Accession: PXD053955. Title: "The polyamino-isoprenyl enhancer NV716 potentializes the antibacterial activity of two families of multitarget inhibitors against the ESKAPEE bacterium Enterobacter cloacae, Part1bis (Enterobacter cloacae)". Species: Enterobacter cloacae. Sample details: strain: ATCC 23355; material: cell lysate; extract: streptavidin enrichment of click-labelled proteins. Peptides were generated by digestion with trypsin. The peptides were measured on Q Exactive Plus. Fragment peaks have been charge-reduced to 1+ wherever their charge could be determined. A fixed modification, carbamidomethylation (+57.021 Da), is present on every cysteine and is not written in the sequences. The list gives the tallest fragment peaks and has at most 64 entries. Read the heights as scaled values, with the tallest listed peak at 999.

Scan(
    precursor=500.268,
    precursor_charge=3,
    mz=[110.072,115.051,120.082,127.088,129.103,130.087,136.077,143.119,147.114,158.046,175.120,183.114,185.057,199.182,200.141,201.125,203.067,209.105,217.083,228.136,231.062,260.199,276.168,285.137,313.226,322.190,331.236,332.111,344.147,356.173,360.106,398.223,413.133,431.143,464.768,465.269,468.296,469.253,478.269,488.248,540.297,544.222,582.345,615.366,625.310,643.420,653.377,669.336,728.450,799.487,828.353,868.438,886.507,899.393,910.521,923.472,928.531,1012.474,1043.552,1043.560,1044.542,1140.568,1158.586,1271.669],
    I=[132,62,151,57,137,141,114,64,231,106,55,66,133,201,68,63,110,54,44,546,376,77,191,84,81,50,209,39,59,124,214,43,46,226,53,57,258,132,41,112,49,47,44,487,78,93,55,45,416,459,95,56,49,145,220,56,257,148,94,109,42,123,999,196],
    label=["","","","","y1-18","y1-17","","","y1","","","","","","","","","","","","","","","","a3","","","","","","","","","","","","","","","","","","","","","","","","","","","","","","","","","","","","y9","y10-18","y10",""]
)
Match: QLVNQVVEQAENK (prob. 45%) / PDVVGDIVKDWAGK (prob. 5%)
Observed mass: 1497.782 Da